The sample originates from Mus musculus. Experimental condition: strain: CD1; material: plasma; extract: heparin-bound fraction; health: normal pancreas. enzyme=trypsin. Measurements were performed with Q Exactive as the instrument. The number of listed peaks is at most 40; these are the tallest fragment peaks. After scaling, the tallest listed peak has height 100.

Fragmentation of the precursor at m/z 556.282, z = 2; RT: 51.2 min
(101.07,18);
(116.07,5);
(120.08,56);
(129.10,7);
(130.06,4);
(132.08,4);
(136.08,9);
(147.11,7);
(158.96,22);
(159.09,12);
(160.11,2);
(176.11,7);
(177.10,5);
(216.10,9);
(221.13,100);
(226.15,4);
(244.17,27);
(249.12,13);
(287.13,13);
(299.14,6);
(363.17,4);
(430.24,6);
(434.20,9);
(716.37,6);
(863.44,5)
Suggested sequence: TFFSQAWPK [99%]
Mods: none
Intensity explained: 82%
Bonds covered: 5 of 8
Specificity: one end was not made by the enzyme
Residues the ladder does not order: T1-F2, S4-A6
Peaks accounted for:
101.07	immonium Q
120.08	immonium F
129.10	y(1)-H2O
147.11	y(1)
159.09	immonium W
216.10	internal SQ
221.13	a(2)
226.15	y(2)-H2O
244.17	y(2)
249.12	b(2)
287.13	internal SQA
363.17	internal FSQ
430.24	y(3)
434.20	internal FSQA
716.37	y(6)
863.44	y(7)